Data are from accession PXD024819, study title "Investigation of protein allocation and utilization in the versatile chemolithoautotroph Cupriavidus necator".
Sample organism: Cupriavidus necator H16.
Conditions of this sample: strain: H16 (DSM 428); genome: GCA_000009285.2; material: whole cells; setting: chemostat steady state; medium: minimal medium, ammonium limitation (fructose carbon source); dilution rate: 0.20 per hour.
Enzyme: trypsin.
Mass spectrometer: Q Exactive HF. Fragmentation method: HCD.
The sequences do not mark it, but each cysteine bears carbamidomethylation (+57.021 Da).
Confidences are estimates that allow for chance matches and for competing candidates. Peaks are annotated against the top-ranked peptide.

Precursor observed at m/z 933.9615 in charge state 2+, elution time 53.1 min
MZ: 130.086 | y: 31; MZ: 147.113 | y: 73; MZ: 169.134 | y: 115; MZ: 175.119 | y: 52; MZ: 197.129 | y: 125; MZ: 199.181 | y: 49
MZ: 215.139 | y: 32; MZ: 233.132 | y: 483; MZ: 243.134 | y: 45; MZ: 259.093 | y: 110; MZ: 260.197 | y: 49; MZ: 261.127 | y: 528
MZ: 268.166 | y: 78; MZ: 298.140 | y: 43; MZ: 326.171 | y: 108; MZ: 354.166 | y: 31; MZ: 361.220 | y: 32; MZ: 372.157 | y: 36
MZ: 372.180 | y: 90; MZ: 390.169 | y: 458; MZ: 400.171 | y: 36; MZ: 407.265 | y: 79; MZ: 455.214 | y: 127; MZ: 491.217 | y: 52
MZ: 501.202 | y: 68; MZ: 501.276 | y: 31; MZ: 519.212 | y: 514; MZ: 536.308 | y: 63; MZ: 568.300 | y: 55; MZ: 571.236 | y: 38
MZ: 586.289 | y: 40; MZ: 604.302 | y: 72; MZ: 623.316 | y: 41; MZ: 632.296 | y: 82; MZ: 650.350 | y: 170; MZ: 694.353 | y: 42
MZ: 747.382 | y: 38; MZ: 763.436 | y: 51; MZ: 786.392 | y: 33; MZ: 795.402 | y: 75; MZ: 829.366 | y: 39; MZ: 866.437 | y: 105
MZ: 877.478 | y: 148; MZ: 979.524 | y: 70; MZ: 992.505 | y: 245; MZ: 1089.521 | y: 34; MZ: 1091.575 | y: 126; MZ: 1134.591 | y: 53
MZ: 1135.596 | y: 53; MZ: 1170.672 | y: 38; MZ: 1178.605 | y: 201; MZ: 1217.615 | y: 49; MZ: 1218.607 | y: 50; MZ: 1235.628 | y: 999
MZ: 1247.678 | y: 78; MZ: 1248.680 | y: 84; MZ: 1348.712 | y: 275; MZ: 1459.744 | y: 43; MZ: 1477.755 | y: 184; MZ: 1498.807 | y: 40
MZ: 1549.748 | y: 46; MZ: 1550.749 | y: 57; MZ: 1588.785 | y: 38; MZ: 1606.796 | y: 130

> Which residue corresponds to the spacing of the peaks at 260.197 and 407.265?
The residue matching the gap of 147.068 is phenylalanine (F), residue mass 147.068.

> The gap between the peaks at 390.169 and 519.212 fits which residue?
The step is 129.043; glutamate (E) has residue mass 129.043 and matches it.

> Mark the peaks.
147.113 y1 +K | 260.197 y2 +I | 407.265 y3 +F | 536.308 y4 +E | 650.350 y5 +N | 763.436 y6 +I | 877.478 y7 +N | 992.505 y8 +D | 1091.575 y9 +V | 1178.605 y10 +S | 1235.628 y11 +G | 1348.712 y12 +I | 1477.755 y13 +E | 1606.796 y14 +E | 261.127 b2 +M(ox)L | 390.169 b3 +E | 519.212 b4 +E | 632.296 b5 +I | 130.086 y1-NH3 | 1217.615 y11-H2O | 1218.607 y11-NH3 | 1459.744 y13-H2O | 1588.785 y14-H2O | 197.129 b2-CH4SO | 326.171 b3-CH4SO | 372.157 b3-H2O | 455.214 b4-CH4SO | 501.202 b4-H2O | 568.300 b5-CH4SO | 233.132 a2 | 491.217 a4 | 604.302 a5 | 215.139 int LE-CO | 243.134 int LE | 259.093 int EE

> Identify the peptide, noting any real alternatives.
M(ox)LEEIGSVDNINEFIK
ID confidence: near certain

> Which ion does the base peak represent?
At m/z 1235.628: y11, corresponding to the last 11 residues (GSVDNINEFIK), charge 1+.

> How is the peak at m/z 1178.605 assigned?
The peak at m/z 1178.605 is assigned to y10, which represents the last 10 residues (SVDNINEFIK), charge 1+.

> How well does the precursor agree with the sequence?
The deviation from the calculated m/z of 933.9613 is +0.2 ppm.